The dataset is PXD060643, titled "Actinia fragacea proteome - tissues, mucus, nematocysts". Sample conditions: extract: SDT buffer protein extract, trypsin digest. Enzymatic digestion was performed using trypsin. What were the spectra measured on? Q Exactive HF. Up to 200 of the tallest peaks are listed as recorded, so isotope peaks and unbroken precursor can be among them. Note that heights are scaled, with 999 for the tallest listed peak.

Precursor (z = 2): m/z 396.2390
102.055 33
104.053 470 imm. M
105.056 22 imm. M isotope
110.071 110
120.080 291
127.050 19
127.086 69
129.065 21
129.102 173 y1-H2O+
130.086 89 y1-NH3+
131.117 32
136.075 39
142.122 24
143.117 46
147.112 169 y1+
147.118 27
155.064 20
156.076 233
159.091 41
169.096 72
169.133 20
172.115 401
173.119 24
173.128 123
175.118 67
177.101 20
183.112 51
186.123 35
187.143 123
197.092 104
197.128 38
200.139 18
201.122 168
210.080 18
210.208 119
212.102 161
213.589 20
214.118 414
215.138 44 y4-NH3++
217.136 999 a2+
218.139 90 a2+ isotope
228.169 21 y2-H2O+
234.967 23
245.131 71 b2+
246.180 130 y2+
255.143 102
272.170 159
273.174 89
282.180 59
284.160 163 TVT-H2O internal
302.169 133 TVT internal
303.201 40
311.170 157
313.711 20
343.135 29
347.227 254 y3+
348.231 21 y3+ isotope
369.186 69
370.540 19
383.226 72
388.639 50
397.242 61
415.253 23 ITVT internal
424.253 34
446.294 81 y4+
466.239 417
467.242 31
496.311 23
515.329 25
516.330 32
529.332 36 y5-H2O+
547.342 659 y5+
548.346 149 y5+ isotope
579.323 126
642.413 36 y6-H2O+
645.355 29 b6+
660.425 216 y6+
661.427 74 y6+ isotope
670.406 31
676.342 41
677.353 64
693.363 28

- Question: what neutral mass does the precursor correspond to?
  790.463 Da = 2 × (m/z − 1.00728).

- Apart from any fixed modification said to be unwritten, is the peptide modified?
  Nope.

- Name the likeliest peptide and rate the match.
  MITVTVK, 0.99

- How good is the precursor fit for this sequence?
  With a calculated m/z of 396.2384, the error comes to +1.5 ppm.

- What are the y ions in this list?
  y1, y2, y3, y4, y5 and y6.

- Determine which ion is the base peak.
  m/z 217.136 is labelled a2+, which refers to the first 2 residues (MI), charge 1+, minus CO.